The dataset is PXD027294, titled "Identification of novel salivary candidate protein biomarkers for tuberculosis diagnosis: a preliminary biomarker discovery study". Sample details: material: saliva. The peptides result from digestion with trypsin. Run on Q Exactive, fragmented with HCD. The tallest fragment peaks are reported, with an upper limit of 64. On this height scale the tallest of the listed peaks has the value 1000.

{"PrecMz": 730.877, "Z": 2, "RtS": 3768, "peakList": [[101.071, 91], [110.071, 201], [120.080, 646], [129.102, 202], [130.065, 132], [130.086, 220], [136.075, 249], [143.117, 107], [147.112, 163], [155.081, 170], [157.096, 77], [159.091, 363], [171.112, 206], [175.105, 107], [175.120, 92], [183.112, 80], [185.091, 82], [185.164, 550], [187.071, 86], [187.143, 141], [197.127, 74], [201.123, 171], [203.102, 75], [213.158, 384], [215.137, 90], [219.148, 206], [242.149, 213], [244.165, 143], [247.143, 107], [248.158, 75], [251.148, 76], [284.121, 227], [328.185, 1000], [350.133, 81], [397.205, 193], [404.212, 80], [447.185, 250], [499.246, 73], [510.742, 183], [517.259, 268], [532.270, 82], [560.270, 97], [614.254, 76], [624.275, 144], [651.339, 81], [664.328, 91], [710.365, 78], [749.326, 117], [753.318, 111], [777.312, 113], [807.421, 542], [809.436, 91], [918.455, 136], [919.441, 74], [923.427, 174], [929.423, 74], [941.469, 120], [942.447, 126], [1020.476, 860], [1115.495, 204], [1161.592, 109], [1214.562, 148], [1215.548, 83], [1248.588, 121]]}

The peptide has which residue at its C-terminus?
Lysine, symbol K.

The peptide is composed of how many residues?
13 residues.

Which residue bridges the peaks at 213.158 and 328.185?
Observed 115.027, residue mass 115.027, matched to aspartate (D).

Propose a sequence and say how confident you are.
LVDLPGLEGC[Carbamidomethyl]YPK [confident]

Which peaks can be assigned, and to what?
y1-H2O = 129.10; y1-NH3 = 130.09; imm Y = 136.08; y1 = 147.11; a2 = 185.16; b2 = 213.16; y2 = 244.17; b3 = 328.19; internal-PGLE = 397.21; y9^2 = 510.74; internal-PGLEGC[Carbamidomethyl] = 614.25; y5 = 624.28; y6 = 753.32; y8 = 923.43; y9 = 1020.48; y11 = 1248.59

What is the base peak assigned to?
The annotation at m/z 328.185 is b3, which stands for the first 3 residues (LVD), charge 1+.

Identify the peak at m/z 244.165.
The peak at m/z 244.165 is the ion y2, which here means the last 2 residues (PK), charge 1+.